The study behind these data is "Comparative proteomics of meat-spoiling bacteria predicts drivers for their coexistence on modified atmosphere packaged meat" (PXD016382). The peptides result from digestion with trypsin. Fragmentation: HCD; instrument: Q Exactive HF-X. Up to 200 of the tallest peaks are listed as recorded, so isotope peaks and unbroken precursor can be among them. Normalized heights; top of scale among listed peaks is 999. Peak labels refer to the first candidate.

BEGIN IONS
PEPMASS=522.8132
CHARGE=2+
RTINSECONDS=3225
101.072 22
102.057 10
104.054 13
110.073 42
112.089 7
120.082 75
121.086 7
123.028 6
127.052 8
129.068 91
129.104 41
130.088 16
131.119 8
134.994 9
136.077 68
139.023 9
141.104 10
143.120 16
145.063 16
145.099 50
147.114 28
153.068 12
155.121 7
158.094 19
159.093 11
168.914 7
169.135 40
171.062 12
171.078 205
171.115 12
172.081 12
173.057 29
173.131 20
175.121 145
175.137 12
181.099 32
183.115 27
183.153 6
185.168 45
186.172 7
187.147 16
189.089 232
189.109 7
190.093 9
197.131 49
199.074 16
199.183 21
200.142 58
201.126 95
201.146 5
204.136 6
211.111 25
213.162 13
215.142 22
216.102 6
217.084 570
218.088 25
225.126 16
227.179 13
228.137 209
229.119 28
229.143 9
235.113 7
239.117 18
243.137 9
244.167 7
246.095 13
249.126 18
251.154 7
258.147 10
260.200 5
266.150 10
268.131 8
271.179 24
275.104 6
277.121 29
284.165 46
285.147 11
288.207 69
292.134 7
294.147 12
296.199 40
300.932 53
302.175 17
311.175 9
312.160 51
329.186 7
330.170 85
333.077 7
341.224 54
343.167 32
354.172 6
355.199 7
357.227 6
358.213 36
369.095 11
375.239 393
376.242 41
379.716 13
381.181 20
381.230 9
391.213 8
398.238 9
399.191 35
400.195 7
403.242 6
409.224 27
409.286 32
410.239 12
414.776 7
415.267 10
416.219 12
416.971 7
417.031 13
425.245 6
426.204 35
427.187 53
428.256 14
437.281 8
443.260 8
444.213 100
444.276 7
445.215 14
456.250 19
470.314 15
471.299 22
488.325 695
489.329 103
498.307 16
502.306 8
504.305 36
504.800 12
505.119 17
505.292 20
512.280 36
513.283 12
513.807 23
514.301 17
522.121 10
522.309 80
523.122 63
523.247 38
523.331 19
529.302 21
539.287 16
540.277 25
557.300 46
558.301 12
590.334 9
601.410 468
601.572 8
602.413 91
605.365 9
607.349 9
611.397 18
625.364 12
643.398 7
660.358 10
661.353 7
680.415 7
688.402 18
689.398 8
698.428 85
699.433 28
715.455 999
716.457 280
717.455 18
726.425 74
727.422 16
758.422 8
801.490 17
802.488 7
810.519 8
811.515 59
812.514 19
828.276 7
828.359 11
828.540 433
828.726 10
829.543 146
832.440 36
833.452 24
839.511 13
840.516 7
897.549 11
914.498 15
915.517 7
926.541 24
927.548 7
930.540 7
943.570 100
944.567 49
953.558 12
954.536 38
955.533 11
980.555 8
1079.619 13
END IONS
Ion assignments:
m/z 715.455: y6
m/z 488.325: y4
m/z 217.084: b2
m/z 601.410: y5
m/z 828.540: y7
m/z 375.239: y3
m/z 716.457: y6 iso1
m/z 189.089: a2
m/z 228.137: int IN
m/z 829.543: y7 iso1
m/z 175.121: y1
m/z 489.329: y4 iso1
m/z 444.213: b4
m/z 943.570: y8
m/z 201.126: int LS
m/z 602.413: y5 iso1
m/z 330.170: b3
m/z 698.428: y6-NH3
m/z 288.207: y2
m/z 811.515: y7-NH3
m/z 200.142: int IN-CO
m/z 341.224: int INL
m/z 427.187: b4-NH3
m/z 312.160: b3-H2O
m/z 944.567: y8 iso1
m/z 557.300: b5
m/z 376.242: y3 iso1
m/z 358.213: y3-NH3
m/z 426.204: b4-H2O
m/z 343.167: int DIN
m/z 699.433: y6-NH3 iso1
m/z 229.119: int DI
m/z 183.115: int LS-H2O
m/z 540.277: b5-NH3
m/z 218.088: b2 iso1
m/z 926.541: y8-NH3
m/z 271.179: y2-NH3
m/z 513.807: precursor-H2O++
m/z 471.299: y4-NH3
m/z 529.302: a5
m/z 199.183: int LL-CO
m/z 173.131: int LS-CO
m/z 158.094: y1-NH3
m/z 812.514: y7-NH3 iso1
m/z 456.250: int DINL
m/z 717.455: y6 iso2
m/z 302.175: a3
m/z 514.301: precursor-NH3++
m/z 539.287: b5-H2O
m/z 199.074: b2-H2O
m/z 470.314: y4-H2O
m/z 445.215: b4 iso1
m/z 428.256: int NLLS
m/z 227.179: int LL
m/z 416.219: a4
m/z 558.301: b5 iso1
m/z 229.143: int IN iso1
m/z 190.093: a2 iso1
m/z 927.548: y8-NH3 iso1
m/z 112.089: imm(R-NH3)
m/z 414.776: y7++
m/z 357.227: y3-H2O
m/z 201.146: int IN-CO iso1
Likeliest peptide: TDINLLSLR
Certainty: 0.99
Close rivals: none in contention
Chemical formula: C45H81N13O15 | Calculated mass: 1043.5975 Da | Error: +13.7 ppm | Bonds covered: 8 of 8 | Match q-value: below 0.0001 | Neutral mass: 1043.612 Da